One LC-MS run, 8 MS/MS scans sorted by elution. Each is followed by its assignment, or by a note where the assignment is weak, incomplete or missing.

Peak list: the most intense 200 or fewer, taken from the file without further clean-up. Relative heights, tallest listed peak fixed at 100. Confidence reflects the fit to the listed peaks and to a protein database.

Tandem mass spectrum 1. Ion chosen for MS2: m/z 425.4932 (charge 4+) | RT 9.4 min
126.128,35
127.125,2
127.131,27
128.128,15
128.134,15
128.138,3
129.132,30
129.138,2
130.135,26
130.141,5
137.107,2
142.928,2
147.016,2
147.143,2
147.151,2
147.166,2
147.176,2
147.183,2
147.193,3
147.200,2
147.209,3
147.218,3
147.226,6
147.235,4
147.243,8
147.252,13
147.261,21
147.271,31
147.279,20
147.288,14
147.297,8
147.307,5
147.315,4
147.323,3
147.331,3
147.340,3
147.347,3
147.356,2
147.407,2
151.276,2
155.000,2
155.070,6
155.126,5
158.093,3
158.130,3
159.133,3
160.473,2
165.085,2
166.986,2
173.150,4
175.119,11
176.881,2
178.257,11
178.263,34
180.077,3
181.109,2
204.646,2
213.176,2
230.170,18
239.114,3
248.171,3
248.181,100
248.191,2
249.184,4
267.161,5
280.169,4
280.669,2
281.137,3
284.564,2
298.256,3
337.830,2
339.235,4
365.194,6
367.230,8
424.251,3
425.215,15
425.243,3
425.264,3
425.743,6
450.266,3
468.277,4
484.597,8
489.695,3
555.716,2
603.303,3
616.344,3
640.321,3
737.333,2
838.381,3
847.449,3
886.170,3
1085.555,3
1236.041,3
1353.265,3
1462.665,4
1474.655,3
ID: none found

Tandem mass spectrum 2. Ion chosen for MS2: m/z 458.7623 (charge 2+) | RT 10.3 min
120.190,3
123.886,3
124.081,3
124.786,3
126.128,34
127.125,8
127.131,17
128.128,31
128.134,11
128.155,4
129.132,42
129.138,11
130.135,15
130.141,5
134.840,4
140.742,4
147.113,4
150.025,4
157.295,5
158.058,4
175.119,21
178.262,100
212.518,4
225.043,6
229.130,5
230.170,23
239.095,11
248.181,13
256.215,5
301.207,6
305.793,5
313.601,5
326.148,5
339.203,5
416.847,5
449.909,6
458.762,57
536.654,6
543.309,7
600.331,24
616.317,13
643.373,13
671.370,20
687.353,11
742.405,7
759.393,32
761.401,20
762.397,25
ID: [+229.1629]-AAGGGGAAR - medium, 70%
Explained peaks:
m/z 126.128: reporter
m/z 127.125: reporter
m/z 127.131: reporter
m/z 128.128: reporter
m/z 128.134: reporter
m/z 129.132: reporter
m/z 129.138: reporter
m/z 130.135: reporter
m/z 130.141: reporter
m/z 175.119: y1+
m/z 229.130: y2-NH3+
m/z 230.170: intact tag
m/z 301.207: b1+
m/z 458.762: prec++
m/z 543.309: b5+
m/z 600.331: b6+
m/z 616.317: y8+
m/z 643.373: a7+
m/z 671.370: b7+
m/z 742.405: b8+

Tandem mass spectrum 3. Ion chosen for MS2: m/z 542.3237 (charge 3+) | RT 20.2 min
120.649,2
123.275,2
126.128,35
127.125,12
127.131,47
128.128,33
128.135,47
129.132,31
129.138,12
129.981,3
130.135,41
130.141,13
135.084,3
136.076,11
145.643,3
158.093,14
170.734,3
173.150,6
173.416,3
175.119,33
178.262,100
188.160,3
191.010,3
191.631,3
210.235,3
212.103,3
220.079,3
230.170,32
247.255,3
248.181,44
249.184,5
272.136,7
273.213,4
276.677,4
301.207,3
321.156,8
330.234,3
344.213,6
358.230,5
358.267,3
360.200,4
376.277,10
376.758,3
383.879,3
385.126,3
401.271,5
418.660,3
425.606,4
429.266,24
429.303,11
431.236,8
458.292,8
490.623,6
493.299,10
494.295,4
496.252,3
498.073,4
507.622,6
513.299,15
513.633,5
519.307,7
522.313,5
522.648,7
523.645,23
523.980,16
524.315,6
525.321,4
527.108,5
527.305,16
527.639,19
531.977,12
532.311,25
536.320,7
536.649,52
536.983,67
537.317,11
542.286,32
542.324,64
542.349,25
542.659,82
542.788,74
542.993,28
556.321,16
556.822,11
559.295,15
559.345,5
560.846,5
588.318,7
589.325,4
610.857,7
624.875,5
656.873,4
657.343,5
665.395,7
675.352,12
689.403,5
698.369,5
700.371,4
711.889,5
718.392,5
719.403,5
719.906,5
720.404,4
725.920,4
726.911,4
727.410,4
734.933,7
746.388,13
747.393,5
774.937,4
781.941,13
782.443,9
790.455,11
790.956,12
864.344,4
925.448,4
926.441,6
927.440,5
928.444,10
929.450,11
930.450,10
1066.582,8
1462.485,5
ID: no peptide assigned

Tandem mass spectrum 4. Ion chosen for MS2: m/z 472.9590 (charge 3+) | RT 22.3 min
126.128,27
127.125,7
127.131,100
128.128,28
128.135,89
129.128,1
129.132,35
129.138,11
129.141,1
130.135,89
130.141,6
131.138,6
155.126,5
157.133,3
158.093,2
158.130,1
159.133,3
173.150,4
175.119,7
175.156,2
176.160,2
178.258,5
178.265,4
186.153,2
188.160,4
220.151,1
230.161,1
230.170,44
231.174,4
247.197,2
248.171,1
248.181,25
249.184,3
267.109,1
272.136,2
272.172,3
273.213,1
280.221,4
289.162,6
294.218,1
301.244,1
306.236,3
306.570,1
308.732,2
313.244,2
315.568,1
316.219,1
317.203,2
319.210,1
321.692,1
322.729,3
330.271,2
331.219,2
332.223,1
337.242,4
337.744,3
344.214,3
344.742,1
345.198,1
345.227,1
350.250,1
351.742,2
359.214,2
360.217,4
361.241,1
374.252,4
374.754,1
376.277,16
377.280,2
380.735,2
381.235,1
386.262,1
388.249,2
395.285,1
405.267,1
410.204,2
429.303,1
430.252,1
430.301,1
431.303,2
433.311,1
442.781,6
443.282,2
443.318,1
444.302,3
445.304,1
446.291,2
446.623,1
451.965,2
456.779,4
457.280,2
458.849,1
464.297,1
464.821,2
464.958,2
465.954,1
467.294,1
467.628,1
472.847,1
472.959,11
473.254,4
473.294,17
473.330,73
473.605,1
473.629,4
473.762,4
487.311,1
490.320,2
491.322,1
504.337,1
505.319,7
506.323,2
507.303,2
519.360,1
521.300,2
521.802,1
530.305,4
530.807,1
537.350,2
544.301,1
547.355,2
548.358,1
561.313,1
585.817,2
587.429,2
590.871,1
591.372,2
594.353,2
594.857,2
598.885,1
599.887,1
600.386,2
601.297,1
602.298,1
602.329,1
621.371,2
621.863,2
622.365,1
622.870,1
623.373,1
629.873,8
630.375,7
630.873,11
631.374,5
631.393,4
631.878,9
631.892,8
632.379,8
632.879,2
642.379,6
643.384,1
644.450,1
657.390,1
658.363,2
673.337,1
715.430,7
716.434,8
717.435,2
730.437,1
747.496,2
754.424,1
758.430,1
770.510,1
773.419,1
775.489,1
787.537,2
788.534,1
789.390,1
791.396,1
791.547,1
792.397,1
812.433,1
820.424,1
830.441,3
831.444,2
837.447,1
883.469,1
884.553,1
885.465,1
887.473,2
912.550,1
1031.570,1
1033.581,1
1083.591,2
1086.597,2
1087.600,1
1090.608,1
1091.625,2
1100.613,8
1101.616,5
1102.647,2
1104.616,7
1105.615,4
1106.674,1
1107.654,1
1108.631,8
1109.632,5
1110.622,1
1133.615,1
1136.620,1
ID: not identified

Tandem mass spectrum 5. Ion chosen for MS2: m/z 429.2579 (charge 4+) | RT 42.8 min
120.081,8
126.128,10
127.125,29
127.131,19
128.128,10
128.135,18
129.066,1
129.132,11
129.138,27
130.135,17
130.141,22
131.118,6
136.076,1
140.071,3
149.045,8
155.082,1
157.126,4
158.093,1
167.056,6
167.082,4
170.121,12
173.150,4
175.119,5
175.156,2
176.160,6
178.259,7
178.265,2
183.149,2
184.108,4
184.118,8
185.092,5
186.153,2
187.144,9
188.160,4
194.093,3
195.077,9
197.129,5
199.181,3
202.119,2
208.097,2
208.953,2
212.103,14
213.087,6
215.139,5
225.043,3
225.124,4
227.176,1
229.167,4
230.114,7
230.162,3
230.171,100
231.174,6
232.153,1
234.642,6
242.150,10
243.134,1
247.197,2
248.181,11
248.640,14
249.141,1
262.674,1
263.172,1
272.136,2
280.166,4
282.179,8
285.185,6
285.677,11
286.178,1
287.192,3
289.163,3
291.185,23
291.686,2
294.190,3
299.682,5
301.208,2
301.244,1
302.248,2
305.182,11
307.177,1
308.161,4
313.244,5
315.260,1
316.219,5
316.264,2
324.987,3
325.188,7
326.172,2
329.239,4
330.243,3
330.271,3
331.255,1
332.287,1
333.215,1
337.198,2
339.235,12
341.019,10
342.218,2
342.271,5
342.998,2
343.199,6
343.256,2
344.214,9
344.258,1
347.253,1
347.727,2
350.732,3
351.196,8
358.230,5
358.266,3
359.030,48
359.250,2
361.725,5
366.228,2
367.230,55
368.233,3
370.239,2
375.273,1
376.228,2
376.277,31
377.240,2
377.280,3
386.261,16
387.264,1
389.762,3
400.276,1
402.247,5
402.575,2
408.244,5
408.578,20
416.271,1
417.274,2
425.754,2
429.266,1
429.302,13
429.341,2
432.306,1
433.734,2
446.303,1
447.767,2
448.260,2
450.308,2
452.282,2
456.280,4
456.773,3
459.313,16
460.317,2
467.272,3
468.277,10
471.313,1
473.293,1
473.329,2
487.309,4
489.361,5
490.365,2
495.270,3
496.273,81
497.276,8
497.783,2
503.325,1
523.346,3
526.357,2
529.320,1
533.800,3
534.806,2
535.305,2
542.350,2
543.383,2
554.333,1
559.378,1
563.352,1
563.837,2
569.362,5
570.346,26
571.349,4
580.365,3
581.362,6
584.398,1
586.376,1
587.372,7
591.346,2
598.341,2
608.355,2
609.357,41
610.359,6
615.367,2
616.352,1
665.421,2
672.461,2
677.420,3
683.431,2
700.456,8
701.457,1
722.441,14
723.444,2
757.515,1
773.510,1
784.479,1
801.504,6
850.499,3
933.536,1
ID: unknown

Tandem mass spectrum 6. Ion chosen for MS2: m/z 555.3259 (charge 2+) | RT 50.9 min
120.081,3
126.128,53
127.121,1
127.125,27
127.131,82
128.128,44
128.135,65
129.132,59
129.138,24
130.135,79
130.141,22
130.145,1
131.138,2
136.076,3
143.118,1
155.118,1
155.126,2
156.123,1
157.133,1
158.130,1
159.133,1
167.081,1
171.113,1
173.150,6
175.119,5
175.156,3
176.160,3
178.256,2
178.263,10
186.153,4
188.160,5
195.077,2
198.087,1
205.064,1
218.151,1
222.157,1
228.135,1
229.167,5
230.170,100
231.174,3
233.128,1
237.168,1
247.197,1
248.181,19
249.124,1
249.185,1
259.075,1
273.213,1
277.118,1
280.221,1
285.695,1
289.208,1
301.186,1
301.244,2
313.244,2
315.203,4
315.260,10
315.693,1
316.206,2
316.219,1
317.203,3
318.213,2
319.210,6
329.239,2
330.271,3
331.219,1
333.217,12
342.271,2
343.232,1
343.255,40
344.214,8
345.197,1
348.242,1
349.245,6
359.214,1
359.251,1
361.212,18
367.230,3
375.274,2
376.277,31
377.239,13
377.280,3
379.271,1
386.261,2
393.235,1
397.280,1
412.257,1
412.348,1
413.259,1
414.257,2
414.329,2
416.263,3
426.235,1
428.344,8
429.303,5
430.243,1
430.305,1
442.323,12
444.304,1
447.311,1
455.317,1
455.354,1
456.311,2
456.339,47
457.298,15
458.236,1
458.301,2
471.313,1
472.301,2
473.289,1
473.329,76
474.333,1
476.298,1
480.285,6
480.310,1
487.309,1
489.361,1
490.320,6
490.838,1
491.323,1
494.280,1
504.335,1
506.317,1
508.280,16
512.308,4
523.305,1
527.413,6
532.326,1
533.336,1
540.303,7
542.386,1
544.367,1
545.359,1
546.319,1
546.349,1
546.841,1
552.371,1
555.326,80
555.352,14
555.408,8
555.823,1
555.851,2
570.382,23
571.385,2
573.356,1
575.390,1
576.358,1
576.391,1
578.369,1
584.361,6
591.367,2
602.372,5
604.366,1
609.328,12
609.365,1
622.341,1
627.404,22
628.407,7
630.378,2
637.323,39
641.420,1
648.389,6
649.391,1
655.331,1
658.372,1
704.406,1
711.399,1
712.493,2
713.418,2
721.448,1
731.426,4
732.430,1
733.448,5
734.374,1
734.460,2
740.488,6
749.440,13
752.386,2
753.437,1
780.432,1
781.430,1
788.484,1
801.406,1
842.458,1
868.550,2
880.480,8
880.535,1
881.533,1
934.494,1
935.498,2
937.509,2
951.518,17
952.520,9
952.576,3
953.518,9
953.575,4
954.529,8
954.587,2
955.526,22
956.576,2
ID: unassigned

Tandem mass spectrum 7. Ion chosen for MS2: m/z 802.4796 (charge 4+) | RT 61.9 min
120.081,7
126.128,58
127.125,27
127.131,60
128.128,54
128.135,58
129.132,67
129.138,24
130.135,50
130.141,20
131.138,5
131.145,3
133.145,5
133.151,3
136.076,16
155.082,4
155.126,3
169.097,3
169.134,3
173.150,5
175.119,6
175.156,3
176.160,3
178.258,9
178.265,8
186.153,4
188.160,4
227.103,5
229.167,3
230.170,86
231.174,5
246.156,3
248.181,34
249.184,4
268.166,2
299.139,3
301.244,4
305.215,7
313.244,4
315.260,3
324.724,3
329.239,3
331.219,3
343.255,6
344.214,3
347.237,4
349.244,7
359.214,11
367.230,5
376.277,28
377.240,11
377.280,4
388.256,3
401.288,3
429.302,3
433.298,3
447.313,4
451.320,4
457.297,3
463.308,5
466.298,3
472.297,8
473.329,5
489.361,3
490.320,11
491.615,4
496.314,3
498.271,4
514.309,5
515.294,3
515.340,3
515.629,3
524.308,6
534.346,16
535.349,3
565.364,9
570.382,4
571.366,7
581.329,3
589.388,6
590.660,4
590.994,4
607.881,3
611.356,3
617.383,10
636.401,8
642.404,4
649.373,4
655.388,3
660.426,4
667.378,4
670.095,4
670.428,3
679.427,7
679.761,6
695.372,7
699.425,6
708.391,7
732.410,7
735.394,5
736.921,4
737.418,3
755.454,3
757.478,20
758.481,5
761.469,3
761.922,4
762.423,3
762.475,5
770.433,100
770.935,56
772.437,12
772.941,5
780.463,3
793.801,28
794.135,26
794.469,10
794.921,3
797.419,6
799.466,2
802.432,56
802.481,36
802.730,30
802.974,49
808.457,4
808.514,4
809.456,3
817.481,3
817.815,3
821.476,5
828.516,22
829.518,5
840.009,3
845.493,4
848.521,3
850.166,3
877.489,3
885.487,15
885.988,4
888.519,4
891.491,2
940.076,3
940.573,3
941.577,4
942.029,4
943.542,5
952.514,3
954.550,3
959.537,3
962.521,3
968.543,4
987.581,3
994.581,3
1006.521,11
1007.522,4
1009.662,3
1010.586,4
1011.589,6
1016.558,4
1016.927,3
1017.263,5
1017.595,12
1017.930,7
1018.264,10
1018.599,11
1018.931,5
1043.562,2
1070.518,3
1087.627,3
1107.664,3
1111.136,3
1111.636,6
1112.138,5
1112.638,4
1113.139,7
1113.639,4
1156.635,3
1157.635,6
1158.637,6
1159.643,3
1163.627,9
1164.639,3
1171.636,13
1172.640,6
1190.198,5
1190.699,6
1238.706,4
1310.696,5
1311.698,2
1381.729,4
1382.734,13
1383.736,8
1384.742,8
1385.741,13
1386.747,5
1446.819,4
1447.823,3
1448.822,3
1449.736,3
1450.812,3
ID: [+229.1629]-ELVAGATRPGLLSLAK[+229.1629]PMDAPAVNK[+229.1629] - high, 99%
Modified residues: a TMT 6/10/11-plex tag on the N-terminus, a TMT 6/10/11-plex tag on K16 and a TMT 6/10/11-plex tag on K25
Precursor error: +2.0 ppm
Explained intensity: 49%
Stretches of unproven order: A6-R8, P9-A15, P17-M18
Explained peaks:
m/z 126.128: reporter
m/z 127.125: reporter
m/z 127.131: reporter
m/z 128.128: reporter
m/z 128.135: reporter
m/z 129.132: reporter
m/z 129.138: reporter
m/z 130.135: reporter
m/z 130.141: reporter
m/z 131.138: reporter
m/z 131.145: reporter
m/z 230.170: intact tag
m/z 231.174: intact tag iso1
m/z 268.166: internal PGL
m/z 331.219: a1+
m/z 359.214: b1+
m/z 376.277: y1+
m/z 377.280: y1+ iso1
m/z 472.297: b2+
m/z 490.320: y2+
m/z 514.309: b8++
m/z 571.366: b3+
m/z 589.388: y3+
m/z 642.404: b4+
m/z 660.426: y4+
m/z 679.427: b16+++
m/z 679.761: b16+++ iso1
m/z 699.425: b5+
m/z 755.454: b18+++
m/z 757.478: y5+
m/z 758.481: y5+ iso1
m/z 793.801: b19+++
m/z 794.135: b19+++ iso1
m/z 794.469: b19+++ iso2
m/z 802.481: prec++++
m/z 802.730: prec++++ iso1
m/z 802.974: prec++++ iso2
m/z 817.481: b20+++
m/z 817.815: b20+++ iso1
m/z 828.516: y6+
m/z 829.518: y6+ iso1
m/z 840.009: b15++
m/z 943.542: y7+
m/z 1010.586: b8-NH3+
m/z 1171.636: y9+
m/z 1172.640: y9+ iso1
m/z 1190.198: b19++
m/z 1190.699: b19++ iso1

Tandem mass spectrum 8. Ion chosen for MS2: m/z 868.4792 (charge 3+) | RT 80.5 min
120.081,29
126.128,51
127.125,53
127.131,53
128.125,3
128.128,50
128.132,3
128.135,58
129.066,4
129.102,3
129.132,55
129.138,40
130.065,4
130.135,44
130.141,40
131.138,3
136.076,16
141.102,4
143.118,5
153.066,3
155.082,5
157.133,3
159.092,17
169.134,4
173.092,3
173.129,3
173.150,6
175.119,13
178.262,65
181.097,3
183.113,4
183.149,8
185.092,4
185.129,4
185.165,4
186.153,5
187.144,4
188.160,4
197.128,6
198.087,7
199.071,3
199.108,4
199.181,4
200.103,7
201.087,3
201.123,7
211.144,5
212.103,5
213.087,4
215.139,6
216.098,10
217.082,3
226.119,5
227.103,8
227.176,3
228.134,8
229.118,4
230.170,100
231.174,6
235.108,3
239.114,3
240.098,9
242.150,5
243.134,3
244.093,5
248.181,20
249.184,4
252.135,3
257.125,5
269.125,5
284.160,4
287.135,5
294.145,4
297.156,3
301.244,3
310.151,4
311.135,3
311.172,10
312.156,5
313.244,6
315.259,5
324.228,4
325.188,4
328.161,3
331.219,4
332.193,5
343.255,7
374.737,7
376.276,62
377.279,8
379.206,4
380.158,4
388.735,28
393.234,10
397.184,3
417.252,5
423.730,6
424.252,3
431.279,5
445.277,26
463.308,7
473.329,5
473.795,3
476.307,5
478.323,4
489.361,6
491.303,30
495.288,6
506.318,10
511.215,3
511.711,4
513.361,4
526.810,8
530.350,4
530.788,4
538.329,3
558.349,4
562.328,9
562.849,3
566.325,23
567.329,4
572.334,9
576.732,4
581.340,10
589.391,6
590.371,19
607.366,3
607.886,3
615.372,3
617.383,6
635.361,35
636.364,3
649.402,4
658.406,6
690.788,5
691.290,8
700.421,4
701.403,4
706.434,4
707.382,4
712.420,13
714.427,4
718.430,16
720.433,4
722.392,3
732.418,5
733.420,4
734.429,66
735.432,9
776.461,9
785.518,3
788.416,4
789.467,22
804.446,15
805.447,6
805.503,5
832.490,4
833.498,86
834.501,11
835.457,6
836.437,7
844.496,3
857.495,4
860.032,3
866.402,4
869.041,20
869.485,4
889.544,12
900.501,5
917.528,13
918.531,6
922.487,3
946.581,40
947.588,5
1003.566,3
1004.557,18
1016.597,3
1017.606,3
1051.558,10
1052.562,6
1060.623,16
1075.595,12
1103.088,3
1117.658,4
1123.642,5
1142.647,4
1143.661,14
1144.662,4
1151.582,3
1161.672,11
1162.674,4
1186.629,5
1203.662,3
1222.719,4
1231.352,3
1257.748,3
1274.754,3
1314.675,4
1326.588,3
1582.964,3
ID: unknown

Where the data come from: The sample originates from Cricetulus griseus. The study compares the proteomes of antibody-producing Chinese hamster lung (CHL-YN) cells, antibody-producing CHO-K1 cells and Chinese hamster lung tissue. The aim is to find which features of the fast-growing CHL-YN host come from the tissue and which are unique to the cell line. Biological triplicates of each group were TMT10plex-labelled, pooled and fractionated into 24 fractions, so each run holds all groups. Experimental condition: tmt channels: CHO-K1-IgG cells, CHL-YN-IgG cells, lung tissue (triplicates); fraction: 24. Proteolysis: trypsin. The instrument was Orbitrap Fusion Lumos, and the fragmentation method was HCD.